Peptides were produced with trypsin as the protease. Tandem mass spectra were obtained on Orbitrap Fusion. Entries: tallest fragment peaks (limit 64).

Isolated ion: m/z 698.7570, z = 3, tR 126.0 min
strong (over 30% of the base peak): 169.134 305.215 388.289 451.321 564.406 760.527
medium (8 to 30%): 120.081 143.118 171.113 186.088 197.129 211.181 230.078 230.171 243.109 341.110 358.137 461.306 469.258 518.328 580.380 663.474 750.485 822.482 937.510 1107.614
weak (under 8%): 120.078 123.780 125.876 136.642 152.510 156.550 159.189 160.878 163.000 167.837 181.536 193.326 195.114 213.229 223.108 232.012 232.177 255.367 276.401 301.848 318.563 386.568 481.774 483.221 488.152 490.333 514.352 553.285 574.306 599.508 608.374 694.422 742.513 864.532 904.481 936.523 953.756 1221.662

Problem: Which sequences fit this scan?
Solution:
1) AVFK(+304.21)GGQDNIPVLK(+304.21) (very strong, 99%)

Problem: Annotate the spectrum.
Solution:
760.53  y4
564.41  y2
451.32  y1
169.13  internal PV-CO
305.22  intact tag
120.08  F immonium
663.47  y3
143.12  a2
750.49  b4
580.38  internal FK(+304.21)
197.13  internal PV
230.08  internal DN
171.11  b2
243.11  internal GGQ
1107.61  b8
186.09  internal GQ
822.48  b13^2
358.14  internal QDN
1221.66  b9
864.53  b6
694.42  internal FK(+304.21)GG
490.33  internal K(+304.21)G
742.51  y4-H2O

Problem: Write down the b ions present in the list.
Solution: b2, b4, b6, b8, b9 and b13.

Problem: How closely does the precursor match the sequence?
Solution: Calculation gives m/z 698.7571, hence an error of -0.1 ppm.

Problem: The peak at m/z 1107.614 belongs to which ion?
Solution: Assignment for m/z 1107.614: b8, i.e. the first 8 residues (AVFKGGQD), charge 1+.

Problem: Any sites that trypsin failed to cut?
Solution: 1: after K4.